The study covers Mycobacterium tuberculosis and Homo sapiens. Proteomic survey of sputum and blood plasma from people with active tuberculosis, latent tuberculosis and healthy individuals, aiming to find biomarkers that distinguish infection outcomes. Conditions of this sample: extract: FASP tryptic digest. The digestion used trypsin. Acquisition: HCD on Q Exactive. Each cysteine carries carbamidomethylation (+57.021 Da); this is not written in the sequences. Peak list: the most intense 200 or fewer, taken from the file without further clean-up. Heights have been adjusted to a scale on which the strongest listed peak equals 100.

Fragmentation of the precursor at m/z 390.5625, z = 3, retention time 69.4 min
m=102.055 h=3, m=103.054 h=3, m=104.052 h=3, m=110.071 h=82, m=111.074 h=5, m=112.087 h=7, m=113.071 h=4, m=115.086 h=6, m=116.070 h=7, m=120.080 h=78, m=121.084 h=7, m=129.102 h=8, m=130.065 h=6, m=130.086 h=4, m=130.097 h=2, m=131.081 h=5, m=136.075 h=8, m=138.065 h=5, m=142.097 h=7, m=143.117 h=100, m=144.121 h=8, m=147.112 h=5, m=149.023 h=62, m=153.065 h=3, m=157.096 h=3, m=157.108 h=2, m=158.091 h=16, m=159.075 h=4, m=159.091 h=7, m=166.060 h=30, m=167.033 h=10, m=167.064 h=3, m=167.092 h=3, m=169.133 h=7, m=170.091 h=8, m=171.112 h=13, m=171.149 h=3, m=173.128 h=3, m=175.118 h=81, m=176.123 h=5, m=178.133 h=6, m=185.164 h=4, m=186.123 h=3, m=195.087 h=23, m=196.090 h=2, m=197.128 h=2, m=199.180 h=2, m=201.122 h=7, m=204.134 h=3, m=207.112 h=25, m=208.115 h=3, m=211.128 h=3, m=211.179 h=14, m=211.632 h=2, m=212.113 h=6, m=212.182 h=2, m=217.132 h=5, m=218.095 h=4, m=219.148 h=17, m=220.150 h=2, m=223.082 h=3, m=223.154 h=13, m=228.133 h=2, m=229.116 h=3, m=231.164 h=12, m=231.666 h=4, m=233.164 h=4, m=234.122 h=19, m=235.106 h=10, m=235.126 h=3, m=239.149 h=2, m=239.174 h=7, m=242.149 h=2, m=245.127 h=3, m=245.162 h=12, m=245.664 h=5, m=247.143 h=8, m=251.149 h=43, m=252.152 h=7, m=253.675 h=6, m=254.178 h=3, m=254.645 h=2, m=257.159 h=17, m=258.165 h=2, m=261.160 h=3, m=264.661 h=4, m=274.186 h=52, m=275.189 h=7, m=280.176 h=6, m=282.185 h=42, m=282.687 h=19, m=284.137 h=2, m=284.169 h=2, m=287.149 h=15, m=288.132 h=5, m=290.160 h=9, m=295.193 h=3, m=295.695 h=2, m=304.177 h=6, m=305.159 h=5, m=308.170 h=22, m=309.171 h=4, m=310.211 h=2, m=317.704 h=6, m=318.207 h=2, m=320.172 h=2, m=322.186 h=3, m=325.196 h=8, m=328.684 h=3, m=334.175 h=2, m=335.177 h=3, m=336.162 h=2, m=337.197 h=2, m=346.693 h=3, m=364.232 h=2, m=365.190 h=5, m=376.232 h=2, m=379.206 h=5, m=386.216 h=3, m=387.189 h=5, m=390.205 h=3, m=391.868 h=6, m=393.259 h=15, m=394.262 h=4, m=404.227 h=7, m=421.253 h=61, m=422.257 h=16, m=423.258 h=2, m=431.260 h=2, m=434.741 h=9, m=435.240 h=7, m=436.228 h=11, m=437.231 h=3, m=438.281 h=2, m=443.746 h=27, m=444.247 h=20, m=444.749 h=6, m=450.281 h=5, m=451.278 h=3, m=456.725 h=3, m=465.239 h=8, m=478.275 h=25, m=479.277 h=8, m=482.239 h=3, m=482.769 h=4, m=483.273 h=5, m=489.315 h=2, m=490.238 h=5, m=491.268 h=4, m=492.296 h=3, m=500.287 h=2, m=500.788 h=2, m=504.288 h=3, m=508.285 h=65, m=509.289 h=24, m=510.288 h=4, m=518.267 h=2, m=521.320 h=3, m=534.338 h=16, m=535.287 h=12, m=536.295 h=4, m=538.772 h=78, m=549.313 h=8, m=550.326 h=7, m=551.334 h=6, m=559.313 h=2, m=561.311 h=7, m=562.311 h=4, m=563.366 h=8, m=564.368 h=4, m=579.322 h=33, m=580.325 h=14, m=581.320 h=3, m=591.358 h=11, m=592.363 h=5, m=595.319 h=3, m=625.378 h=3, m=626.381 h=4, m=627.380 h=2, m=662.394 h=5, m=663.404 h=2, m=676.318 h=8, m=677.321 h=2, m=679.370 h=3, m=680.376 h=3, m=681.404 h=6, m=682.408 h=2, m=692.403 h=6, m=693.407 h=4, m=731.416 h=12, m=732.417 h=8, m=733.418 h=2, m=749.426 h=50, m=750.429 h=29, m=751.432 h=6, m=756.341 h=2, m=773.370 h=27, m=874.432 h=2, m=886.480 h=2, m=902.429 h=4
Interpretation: GLIHGIASFVR
How sure: 99%
Formula: C54H88N16O13 | Error: -5.1 ppm | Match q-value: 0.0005 | Observed mass: 1168.666 Da | Termini: one end was not made by the enzyme
Peak identities: {"110.071": "imm(H)", "111.074": "imm(H) isotope", "112.087": "imm(R-17)", "120.080": "imm(F)", "121.084": "imm(F) isotope", "131.081": "internal-AS-28", "143.117": "a2", "144.121": "a2 isotope", "157.108": "y1-18", "158.091": "y1-17", "159.075": "internal-AS", "167.092": "internal-HG-28", "171.112": "b2", "175.118": "y1", "176.123": "y1 isotope", "195.087": "internal-HG", "196.090": "internal-HG isotope", "207.112": "internal-SF-28", "208.115": "internal-SF-28 isotope", "211.128": "b4^2+", "211.632": "b4^2+ isotope", "219.148": "internal-FV-28", "220.150": "internal-FV-28 isotope", "223.154": "internal-IH-28", "235.106": "internal-SF", "242.149": "internal-GIA", "247.143": "internal-FV", "251.149": "internal-IH", "252.152": "internal-IH isotope", "254.645": "y4^2+", "257.159": "y2-17", "258.165": "y2-17 isotope", "274.186": "y2", "275.189": "y2 isotope", "308.170": "internal-IHG", "309.171": "internal-IHG isotope", "334.175": "internal-SFV", "364.232": "internal-LIH", "379.206": "internal-HGIA", "393.259": "a4", "394.262": "a4 isotope", "404.227": "y3-17", "421.253": "b4", "422.257": "b4 isotope", "423.258": "b4 2nd isotope", "434.741": "y8-18^2+", "435.240": "y8-18^2+ isotope", "443.746": "y8^2+", "444.247": "y8^2+ isotope", "444.749": "y8^2+ 2nd isotope", "450.281": "a5", "478.275": "b5", "479.277": "b5 isotope", "500.287": "y9^2+", "500.788": "y9^2+ isotope", "508.285": "y4", "509.289": "y4 isotope", "510.288": "y4 2nd isotope", "561.311": "y5-18", "562.311": "y5-18 isotope", "563.366": "a6", "564.368": "a6 isotope", "579.322": "y5", "580.325": "y5 isotope", "591.358": "b6", "592.363": "b6 isotope", "662.394": "b7", "692.403": "y6", "693.407": "y6 isotope", "731.416": "b8-18", "732.417": "b8-18 isotope", "733.418": "b8-18 2nd isotope", "749.426": "b8", "750.429": "b8 isotope", "751.432": "b8 2nd isotope", "886.480": "y8"}